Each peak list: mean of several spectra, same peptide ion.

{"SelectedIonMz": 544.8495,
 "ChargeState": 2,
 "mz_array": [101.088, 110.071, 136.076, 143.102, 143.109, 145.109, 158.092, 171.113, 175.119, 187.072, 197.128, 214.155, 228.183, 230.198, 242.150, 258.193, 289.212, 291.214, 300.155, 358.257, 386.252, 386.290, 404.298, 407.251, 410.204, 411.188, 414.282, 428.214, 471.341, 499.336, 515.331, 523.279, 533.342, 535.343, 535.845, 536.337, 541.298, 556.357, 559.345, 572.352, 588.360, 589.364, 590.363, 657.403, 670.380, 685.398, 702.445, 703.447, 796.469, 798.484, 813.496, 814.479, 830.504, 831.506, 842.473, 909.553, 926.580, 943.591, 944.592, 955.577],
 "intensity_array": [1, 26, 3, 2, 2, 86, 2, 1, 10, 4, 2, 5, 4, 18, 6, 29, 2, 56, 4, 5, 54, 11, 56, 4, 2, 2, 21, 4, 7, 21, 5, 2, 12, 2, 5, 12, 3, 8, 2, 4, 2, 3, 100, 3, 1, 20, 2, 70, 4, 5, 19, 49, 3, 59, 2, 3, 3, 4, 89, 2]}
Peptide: (+144.10)-IQIGELK(+144.10) (confidence 99%)
Modifications: an iTRAQ 4-plex tag on the N-terminus and an iTRAQ 4-plex tag on K7
Formula: C44[13C]6H89N11[15N]2O13
Monoisotopic mass: 1087.6845 Da
Bonds covered: 6 of 6
Order not fixed by the main ion series: none
Fragment ions:
ion	m/z
cleaved tag	145.109
int IG	171.113
int GE	187.072
int QI-CO	214.155
a(1)	230.198
int QI	242.150
b(1)	258.193
y(1)	291.214
int IGE	300.155
a(2)	358.257
b(2)	386.252
y(2)-H2O	386.290
y(2)	404.298
y(6)-H2O++	407.251
int QIGE	428.214
a(3)	471.341
b(3)	499.336
y(3)-H2O	515.331
y(3)	533.342
precursor-H2O++	535.845
precursor-NH3++	536.337
b(4)	556.357
y(4)-H2O	572.352
y(4)	590.363
a(5)	657.403
b(5)	685.398
y(5)	703.447
b(6)	798.484
y(6)-H2O	813.496
y(6)-NH3	814.479
y(6)	831.506

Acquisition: Source organism: Plasmodium falciparum. Note that fragmentation was by HCD.